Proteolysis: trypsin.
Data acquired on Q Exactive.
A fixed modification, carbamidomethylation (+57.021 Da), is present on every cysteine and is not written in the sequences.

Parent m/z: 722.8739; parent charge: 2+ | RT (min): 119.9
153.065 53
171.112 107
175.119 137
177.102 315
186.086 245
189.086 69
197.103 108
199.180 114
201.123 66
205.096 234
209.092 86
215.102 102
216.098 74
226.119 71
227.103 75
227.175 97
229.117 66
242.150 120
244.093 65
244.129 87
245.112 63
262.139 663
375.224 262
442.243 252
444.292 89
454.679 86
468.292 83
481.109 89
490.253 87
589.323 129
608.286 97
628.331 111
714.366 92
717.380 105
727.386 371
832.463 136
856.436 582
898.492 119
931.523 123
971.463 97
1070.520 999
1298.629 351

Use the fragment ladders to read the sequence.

Precursor neutral mass is 1443.733 Da (m/z 722.8739, charge state 2+).

Start at 19.018 (water plus a proton) and follow the y series from the C-terminus:
y2 262.139: +243.121 = a gap that fits D + K, or R + S (order open)
y3 375.224: +113.085 = L/I
y4 490.253: +115.029 = D
y5 589.323: +99.070 = V
Mass difference, last y ion to MH+: 855.42 = residues not identified by this step

b ions: N-terminus first, starting mass one proton (1.007):
b 442.243: +441.236 = residues not identified by this step
b 628.331: +186.088 = W
b 727.386: +99.055 = V
b 856.436: +129.050 = E
b 1070.520: +214.084 = a gap that fits D + V (order open)
b 1298.629: +228.109 = a gap that fits D + L/I, or E + V, or M + P (order open)
MH+ - H2O - last b ion: 128.10 = K

Given the precursor mass, the b ion at 1298.629 and the y ion at 262.139 break bonds that are 115.02 apart: D

From these steps alone: {441.236}WVEVDLDK. Any L could be I.

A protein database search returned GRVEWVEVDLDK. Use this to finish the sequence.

- GRVE: calculated 441.234, observed 441.236
Peptide mass: 1443.736 Da (calculated).

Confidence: 0.99
Fragment matches:
b2-NH3 197.103
int. VE-CO 201.123
int. VD 215.102
int. VE 229.117
y2-H2O 244.129
y2-NH3 245.112
y2 262.139
y3 375.224
b4 442.243
y4 490.253
y5 589.323
b5 628.331
prec-NH3²⁺ 714.366
b6 727.386
b7 856.436
b9 1070.520
b11 1298.629